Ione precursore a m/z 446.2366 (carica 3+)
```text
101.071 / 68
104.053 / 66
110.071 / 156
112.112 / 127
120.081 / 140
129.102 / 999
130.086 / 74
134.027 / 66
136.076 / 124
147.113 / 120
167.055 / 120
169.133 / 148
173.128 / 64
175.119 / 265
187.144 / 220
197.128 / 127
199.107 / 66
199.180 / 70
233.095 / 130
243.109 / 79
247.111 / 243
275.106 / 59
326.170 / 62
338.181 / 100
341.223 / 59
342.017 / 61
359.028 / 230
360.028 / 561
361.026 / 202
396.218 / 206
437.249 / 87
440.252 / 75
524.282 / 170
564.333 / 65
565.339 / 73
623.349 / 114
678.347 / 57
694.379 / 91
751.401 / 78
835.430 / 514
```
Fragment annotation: 175.119 [y1]; 338.181 [y2]; 437.249 [y3]; 524.282 [y4]; 623.349 [y5]; 835.430 [y7]; 275.106 [b2]; 247.111 [a2]; 440.252 [internal-VKPD]; 136.076 [imm. Y]
Rank 1: LC(+58.01)VKPDVSVYR (confidence 0.99)
Mass error: +1.7 ppm | Observed mass: 1335.688 Da | Order not fixed by the main ion series: L1-C2, V3-K4, P5-D6

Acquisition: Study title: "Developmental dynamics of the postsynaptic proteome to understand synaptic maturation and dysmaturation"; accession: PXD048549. Species in the dataset: Callithrix jacchus and Mus musculus. Sample conditions: health: normal; time: adult; extract: postsynaptic density fraction. Proteins were subjected to digestion with trypsin. Data were collected with HCD fragmentation on Q Exactive HF-X.